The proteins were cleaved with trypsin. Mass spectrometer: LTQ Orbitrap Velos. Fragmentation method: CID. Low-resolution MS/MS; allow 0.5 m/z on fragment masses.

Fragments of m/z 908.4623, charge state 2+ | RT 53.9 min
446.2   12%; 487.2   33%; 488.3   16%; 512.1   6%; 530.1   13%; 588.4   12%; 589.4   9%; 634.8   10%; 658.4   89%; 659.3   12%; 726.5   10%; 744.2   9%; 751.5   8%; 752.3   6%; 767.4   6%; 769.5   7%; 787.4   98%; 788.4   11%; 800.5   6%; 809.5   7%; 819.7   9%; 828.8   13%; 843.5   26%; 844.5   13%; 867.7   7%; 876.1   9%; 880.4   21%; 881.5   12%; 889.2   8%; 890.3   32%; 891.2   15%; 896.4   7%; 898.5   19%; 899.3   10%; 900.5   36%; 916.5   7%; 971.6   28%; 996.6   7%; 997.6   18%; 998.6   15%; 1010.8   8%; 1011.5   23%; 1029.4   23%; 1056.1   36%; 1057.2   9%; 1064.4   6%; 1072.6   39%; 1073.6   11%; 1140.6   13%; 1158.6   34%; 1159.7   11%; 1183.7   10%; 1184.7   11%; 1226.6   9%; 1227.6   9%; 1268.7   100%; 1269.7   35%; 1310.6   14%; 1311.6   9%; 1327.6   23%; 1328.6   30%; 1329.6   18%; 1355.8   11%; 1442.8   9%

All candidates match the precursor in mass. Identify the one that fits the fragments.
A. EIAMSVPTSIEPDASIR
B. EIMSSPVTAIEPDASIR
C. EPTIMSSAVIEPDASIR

Candidate B: EIMSSPVTAIEPDASIR. Looking at matched b and y ions, we get 9 for A, 15 for B and 9 for C.

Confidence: 99%
Fragment matches:
446.2 y4
658.4 y6
787.4 y7
900.5 y8
971.6 y9
1072.6 y10
1268.7 y12
634.8 y12++
1355.8 y13
1442.8 y14
916.5 b9
1029.4 b10
1158.6 b11
769.5 y7-H2O
898.5 b9-H2O
1011.5 b10-H2O
1140.6 b11-H2O
659.3 y6 M+1
788.4 y7 M+1
899.3 b9-H2O M+1
1073.6 y10 M+1
1159.7 b11 M+1
1269.7 y12 M+1